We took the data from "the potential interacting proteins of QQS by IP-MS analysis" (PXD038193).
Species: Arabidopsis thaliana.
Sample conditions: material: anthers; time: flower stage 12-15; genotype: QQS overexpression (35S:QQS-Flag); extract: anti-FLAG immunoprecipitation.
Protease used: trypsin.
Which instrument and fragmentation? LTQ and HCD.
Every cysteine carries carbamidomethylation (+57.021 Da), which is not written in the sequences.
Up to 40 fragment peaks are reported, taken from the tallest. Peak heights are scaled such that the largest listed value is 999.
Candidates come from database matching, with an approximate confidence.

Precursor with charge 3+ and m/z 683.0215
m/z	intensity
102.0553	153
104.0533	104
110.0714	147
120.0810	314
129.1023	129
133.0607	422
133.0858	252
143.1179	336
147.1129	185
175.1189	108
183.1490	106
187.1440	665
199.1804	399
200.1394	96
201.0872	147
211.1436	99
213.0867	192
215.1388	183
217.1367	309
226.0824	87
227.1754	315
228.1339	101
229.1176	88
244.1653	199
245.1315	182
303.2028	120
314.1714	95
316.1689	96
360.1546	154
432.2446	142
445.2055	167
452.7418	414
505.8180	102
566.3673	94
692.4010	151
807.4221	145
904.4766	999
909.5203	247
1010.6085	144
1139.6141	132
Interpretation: MLAEIGTAENIPDFIEGVK
Estimated confidence: confident
Mods: none
Theoretical neutral mass: 2046.0343 Da
Share of listed intensity explained: 43%
Backbone bonds with an ion: 8 of 18
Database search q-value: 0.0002
Order taken from the database: M1-L2, E4-I11, F14-I15, G17-V18
Peak labels:
- E immonium, 102.06
- M immonium, 104.05
- F immonium, 120.08
- y1-H2O, 129.10
- y1, 147.11
- a2, 217.14
- b2, 245.13
- y3, 303.20
- internal LAE, 314.17
- b3, 316.17
- internal PDF, 360.15
- y4, 432.24
- y8 2+, 452.74
- y6, 692.40
- y7, 807.42
- y8, 904.48